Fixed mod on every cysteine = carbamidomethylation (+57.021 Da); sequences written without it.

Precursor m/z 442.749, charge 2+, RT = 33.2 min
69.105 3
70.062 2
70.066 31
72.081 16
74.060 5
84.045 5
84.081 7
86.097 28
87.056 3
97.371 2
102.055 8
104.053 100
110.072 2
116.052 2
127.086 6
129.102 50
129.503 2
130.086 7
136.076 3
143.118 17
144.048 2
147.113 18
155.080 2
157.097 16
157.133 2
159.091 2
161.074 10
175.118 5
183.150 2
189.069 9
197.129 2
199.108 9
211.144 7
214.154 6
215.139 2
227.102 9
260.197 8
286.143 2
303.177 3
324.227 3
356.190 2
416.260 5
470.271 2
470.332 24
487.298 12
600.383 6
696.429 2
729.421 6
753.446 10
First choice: MGPEPIIK (secure, 99%)
Molecular formula: C40H69N9O11S
Monoisotopic mass: 883.4837 Da
Bond coverage: 5 of 7
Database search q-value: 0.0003
Source protein: Fumarate reductase subunit C (frdC, P0A8Q2)
Organism: Escherichia coli
Neutral mass: 883.483 Da
Marked peaks: {"P immonium": 70.066, "E-H2O immonium": 84.045, "K-NH3 immonium": 84.081, "L/I immonium": 86.097, "E immonium": 102.055, "M immonium": 104.053, "int(GP-CO)": 127.086, "y1-H2O+": 129.102, "y1-NH3+": 130.086, "y1+": 147.113, "int(GP)": 155.080, "a2+": 161.074, "int(PI-CO)": 183.150, "b2+": 189.069, "int(PE-CO)": 199.108, "int(PI)": 211.144, "int(PE)": 227.102, "y2+": 260.197, "int(PII)": 324.227, "y4+": 470.332, "y6+": 696.429, "y7+": 753.446}
Probably co-isolated: GVELAIQR [z=2] - b2+ 157.097, y1+ 175.118, y2+ 303.177, y3+ 416.260, y4+ 487.298, y5+ 600.383, y6+ 729.421

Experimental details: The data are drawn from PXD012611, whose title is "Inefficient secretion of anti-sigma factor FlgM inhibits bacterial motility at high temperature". Sample source (organism): Escherichia coli. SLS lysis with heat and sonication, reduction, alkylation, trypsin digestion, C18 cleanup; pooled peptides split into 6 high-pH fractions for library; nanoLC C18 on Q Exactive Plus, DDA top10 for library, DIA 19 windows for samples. Recorded for this sample: run type: fraction series; material: cells; pool: peptides of all growth temperatures (37°C and 42°C); extract: high pH reversed-phase peptide fraction. Proteolytic enzyme: trypsin.